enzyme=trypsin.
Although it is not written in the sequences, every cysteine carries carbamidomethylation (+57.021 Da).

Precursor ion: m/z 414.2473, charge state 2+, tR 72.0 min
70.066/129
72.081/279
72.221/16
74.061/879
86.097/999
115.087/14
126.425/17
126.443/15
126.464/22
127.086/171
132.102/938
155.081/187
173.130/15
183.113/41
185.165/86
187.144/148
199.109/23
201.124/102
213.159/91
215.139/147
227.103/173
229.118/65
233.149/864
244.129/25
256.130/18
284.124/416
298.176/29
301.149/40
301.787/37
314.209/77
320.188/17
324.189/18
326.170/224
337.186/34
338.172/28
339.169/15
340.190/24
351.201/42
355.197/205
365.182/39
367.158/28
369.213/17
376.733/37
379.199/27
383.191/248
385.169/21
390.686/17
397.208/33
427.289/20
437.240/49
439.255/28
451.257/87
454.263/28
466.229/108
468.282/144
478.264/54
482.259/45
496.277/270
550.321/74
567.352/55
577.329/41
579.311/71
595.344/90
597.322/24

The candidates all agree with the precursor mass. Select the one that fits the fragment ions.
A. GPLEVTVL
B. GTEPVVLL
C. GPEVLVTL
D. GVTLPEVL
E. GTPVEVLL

The answer is GPEVLVTL, option C. Totals of matched b and y ions: 5 for A, 2 for B, 7 for C, 3 for D and 3 for E.

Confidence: 99%
Fragment ions:
y1: 132.102
y2: 233.149
b2: 155.081
b3: 284.124
b4: 383.191
b5: 496.277
b6: 595.344
y2-H2O: 215.139
y3-H2O: 314.209
y4-H2O: 427.289
b4-H2O: 365.182
b5-H2O: 478.264
b6-H2O: 577.329
a2: 127.086
a3: 256.130
a4: 355.197
a5: 468.282
a6: 567.352
internal VT-CO: 173.130
internal VT-H2O: 183.113
internal VL-CO: 185.165
internal PE-CO: 199.109
internal VT: 201.124
internal VL: 213.159
internal PE: 227.103
internal EV: 229.118
internal PEV: 326.170
internal PEVL: 439.255
imm P: 70.066
imm V: 72.081
imm T: 74.061
imm L/I: 86.097